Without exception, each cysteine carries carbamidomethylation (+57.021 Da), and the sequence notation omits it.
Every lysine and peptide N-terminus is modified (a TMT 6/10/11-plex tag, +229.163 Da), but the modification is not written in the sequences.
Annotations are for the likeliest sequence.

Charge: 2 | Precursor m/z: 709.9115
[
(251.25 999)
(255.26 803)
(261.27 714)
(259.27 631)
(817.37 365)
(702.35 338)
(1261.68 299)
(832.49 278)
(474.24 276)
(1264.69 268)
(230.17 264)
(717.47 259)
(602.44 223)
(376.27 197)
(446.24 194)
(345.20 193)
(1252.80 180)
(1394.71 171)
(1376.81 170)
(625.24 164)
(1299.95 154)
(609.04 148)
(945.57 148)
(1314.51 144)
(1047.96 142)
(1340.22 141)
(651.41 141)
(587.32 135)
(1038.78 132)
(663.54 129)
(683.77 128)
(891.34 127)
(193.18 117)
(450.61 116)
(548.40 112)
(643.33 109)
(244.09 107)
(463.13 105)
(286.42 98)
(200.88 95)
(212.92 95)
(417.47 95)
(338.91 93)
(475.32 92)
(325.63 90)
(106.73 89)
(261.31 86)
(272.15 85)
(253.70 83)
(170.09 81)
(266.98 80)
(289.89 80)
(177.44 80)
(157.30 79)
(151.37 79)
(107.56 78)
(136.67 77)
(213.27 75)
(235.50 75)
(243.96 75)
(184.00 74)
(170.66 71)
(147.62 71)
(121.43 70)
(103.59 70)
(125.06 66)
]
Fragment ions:
- y1+, 376.27
- y3+, 602.44
- y4+, 717.47
- y5+, 832.49
- y6+, 945.57
- b1+, 345.20
- b2+, 474.24
- b3+, 587.32
- b4+, 702.35
- b5+, 817.37
- a2+, 446.24
- tag ion, 230.17
Plausible peptides:
- DEIN(deam)DLLK (99%)
Mods: deamidation on N4
Formula: C57[13C]8H109N11[15N]2O21
Monoisotopic mass: 1417.8070 Da
Error: +1.0 ppm
Share of listed intensity explained: 25%
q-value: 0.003
Source protein: Selenoprotein F/M domain-containing protein (MGAL_10B046878, A0A8B6G4G0)
Organism: Mytilus galloprovincialis
Residues whose order the peaks leave open: none

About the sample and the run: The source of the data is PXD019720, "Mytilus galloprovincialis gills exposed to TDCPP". The material is from Mytilus galloprovincialis. Experimental condition: run type: fraction series; material: gills; mixed conditions: control, solvent control (acetone) and TDCPP 10 µg/L at 7 and 28 days; extract: high pH reversed-phase peptide fraction; fraction: fraction 1. Protease: trypsin. Source instrument: LTQ Orbitrap Elite.